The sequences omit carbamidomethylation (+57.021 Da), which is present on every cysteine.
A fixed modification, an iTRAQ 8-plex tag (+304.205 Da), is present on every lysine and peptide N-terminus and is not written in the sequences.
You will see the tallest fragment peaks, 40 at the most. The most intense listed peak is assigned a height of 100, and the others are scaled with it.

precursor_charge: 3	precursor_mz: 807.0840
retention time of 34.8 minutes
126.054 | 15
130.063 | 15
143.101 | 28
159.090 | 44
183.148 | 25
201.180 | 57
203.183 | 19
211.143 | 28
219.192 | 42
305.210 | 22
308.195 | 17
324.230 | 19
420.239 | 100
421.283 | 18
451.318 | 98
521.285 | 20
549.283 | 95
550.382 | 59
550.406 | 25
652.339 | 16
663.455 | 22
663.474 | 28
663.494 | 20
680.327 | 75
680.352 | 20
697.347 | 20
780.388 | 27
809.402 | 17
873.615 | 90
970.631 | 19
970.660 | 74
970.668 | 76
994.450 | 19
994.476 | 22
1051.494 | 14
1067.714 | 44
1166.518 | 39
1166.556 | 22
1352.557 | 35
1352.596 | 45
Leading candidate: DEMQWGDEGPPPLLVK
Confidence in the match: 99%
Competing matches: none in contention
Modified residues: only the fixed ones; Calculated mass: 2418.2715 Da; Error: -17.1 ppm; Matched intensity: 64%; Order not fixed by the main ion series: Q4-W5, E8-G9, P12-L13
Fragment assignments: 420.24 -> b1, 451.32 -> y1, 549.28 -> b2, 873.62 -> y5, 680.33 -> b3, 970.66 -> y6, 550.38 -> y2, 1067.71 -> y7, 159.09 -> immonium W, 1166.52 -> b7, 1352.56 -> b9, 663.47 -> y3, 211.14 -> int PL, 183.15 -> int PL-CO, 521.29 -> a2, 994.45 -> b5, 324.23 -> int PLL, 421.28 -> int PPLL, 308.20 -> int PPL, 652.34 -> a3, 1051.49 -> b6

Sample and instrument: Sampled organism(s): Arachis hypogaea. Digestion: trypsin. MS instrument: TripleTOF 5600.